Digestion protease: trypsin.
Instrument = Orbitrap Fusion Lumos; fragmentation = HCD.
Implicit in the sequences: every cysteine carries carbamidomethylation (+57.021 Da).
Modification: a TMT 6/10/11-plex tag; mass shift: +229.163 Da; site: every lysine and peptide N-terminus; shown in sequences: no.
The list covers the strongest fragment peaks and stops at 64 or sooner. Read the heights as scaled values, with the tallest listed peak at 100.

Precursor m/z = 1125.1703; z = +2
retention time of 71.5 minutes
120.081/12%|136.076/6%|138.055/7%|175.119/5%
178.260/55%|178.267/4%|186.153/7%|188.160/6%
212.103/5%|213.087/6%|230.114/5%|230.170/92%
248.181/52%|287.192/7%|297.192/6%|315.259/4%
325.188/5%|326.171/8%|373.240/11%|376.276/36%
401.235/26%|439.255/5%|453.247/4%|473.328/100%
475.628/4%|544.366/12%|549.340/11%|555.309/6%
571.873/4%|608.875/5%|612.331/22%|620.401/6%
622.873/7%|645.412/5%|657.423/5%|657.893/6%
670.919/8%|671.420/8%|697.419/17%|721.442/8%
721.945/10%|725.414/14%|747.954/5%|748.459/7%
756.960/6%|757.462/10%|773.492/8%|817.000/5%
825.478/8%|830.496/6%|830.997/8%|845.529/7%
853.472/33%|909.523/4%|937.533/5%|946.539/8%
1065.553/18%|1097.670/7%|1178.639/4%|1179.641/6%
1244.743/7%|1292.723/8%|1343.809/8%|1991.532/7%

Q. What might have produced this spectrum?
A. GNPGGIQPDLLISLTAPK
Confidence: very strong, 99%
Close rivals: none found

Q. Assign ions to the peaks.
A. 212.10 -> int PGG, 230.17 -> tag ion, 287.19 -> b1, 325.19 -> int PGGI, 326.17 -> int PDL, 373.24 -> a2, 376.28 -> y1, 401.24 -> b2, 439.26 -> int PDLL, 453.25 -> int PGGIQ, 473.33 -> y2, 544.37 -> y3, 555.31 -> b4, 612.33 -> b5, 645.41 -> y4, 697.42 -> a6, 725.41 -> b6, 825.48 -> a7, 845.53 -> y6, 853.47 -> b7, 1065.55 -> b9, 1178.64 -> b10, 1179.64 -> b10 13C

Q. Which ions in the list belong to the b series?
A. b1, b2, b4, b5, b6, b7, b9 and b10.